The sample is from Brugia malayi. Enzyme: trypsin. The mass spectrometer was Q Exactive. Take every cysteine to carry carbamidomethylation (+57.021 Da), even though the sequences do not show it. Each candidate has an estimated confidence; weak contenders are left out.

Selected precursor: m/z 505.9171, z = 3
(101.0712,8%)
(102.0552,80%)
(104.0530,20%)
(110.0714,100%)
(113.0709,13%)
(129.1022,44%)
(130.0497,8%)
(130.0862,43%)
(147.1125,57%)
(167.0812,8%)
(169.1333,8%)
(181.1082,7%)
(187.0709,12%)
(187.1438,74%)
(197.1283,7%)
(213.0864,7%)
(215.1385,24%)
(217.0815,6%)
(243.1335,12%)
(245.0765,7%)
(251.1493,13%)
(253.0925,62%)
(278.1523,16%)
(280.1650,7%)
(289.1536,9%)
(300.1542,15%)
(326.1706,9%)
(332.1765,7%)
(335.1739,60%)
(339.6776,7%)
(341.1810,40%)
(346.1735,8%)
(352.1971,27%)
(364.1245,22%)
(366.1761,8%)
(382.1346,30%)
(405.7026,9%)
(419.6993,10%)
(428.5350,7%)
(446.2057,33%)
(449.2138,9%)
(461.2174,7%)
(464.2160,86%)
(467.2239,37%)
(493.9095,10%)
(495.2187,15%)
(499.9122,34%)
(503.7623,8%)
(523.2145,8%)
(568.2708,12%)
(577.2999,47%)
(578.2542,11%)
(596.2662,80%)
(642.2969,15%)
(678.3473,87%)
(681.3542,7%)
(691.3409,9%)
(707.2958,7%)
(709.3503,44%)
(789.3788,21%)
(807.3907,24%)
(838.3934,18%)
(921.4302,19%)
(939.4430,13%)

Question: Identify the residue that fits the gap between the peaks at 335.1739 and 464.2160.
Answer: Gap 129.0421: glutamate (E), residue mass 129.0426.

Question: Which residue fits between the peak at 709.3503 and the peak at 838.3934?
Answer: The gap is 129.0431, which matches glutamate (E), residue mass 129.0426.

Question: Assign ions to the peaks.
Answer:
147.1125 → y1 +K
278.1523 → y2 +M
335.1739 → y3 +G
464.2160 → y4 +E
577.2999 → y5 +I
289.1536 → y5++
678.3473 → y6 +T
339.6776 → y6++
807.3907 → y7 +E
215.1385 → b2 +TL
352.1971 → b3 +H
467.2239 → b4 +D
596.2662 → b5 +E
709.3503 → b6 +L
838.3934 → b7 +E
419.6993 → b7++
939.4430 → b8 +T
129.1022 → y1-H2O
130.0862 → y1-NH3
446.2057 → y4-H2O
789.3788 → y7-H2O
642.2969 → y11-H2O++
197.1283 → b2-H2O
449.2138 → b4-H2O
578.2542 → b5-H2O
691.3409 → b6-H2O
346.1735 → b6-H2O++
921.4302 → b8-H2O
461.2174 → b8-H2O++
187.1438 → a2
568.2708 → a5
681.3542 → a6
499.9122 → precursor-H2O+++
187.0709 → int EG
217.0815 → int DE-CO
243.1335 → int EL
245.0765 → int DE
251.1493 → int LH
253.0925 → int HD
300.1542 → int IEG
364.1245 → int HDE-H2O
366.1761 → int LHD
382.1346 → int HDE
495.2187 → int LHDE
102.0552 → Imm-E
104.0530 → Imm-M
110.0714 → Imm-H

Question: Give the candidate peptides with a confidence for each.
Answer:
  TLHDELETIEGMK (99%)

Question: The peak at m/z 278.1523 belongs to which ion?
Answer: m/z 278.1523 is due to y2, that is, the last 2 residues (MK), charge 1+.

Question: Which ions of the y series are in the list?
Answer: y1, y2, y3, y4, y5, y6 and y7.